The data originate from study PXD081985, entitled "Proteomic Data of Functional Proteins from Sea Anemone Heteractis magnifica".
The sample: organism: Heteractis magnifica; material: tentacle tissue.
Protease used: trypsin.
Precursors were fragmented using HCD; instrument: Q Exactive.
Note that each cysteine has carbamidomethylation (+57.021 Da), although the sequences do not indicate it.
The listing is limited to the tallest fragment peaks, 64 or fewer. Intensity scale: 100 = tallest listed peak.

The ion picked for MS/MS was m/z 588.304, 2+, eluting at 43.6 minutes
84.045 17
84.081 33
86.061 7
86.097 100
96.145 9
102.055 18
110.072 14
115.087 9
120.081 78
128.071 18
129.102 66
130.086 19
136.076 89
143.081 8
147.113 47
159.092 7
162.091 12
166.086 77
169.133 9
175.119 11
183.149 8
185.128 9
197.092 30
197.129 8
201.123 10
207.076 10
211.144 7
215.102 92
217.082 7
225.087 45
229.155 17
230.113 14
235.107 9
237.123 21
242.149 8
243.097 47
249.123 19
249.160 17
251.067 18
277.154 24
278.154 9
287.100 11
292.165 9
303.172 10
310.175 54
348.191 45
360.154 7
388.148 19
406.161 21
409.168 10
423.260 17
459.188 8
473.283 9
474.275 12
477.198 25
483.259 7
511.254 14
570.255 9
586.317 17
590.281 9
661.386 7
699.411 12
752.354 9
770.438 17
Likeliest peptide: (+26.02)-ESYAIYIYK (85%)
Mods: an acetaldehyde adduct on the N-terminus
Explained intensity: 64%
Precursor neutral mass: 1174.593 Da
Labelled peaks:
m/z 86.10: Imm-L/I
m/z 215.10: a2
m/z 136.08: Imm-Y
m/z 129.10: y1-18
m/z 310.18: y2
m/z 243.10: b2
m/z 147.11: y1
m/z 225.09: b2-18
m/z 348.19: int YAI
m/z 84.08: Imm-K-17
m/z 477.20: b4
m/z 277.15: int IY
m/z 406.16: b3
m/z 130.09: y1-17
m/z 388.15: b3-18
m/z 102.06: Imm-E
m/z 128.07: a1
m/z 770.44: y6
m/z 249.16: int IY-28
m/z 423.26: y3
m/z 586.32: y4
m/z 84.05: Imm-E-18
m/z 511.25: int YAIY
m/z 699.41: y5
m/z 292.17: y2-18
m/z 235.11: int YA
m/z 185.13: int AI
m/z 590.28: b5
m/z 459.19: b4-18